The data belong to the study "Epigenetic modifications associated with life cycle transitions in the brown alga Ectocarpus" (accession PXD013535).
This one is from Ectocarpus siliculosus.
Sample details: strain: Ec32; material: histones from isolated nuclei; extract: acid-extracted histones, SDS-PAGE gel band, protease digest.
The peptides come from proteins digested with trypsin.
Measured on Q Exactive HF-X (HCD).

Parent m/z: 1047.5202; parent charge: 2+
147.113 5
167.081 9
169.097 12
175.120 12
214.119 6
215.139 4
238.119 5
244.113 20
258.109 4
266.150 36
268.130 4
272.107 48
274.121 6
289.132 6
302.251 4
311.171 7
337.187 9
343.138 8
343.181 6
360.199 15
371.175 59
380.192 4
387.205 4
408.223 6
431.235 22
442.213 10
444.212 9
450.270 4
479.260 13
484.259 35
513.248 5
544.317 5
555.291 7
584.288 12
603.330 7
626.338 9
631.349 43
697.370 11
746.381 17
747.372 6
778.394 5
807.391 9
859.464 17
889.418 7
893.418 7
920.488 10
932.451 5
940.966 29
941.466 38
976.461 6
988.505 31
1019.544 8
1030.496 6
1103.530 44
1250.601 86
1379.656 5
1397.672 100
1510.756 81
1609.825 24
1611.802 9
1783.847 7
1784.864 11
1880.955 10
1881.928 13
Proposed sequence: AAAPC[Propionamide]VLFFDELDSIAGQR - likely
Observed mass: 2093.026 Da
Fragment ions: int. AP 169.097, y1+ 175.120, b3+ 214.119, int. PC[Propionamide]-CO 244.113, int. PC[Propionamide] 272.107, int. C[Propionamide]V 274.121, b4+ 311.171, y3+ 360.199, int. PC[Propionamide]V 371.175, int. C[Propionamide]VL 387.205, y4+ 431.235, int. APC[Propionamide]V 442.213, int. PC[Propionamide]VL 484.259, y5+ 544.317, b6+ 584.288, y6+ 631.349, b7+ 697.370, y7+ 746.381, y13-NH3++ 747.372, int. PC[Propionamide]VLFF 778.394, y8+ 859.464, y16-NH3++ 932.451, y16++ 940.966, y16++ M+1 941.466, y9+ 988.505, y10+ 1103.530, y11+ 1250.601, y12-H2O+ 1379.656, y12+ 1397.672, y13+ 1510.756, y14+ 1609.825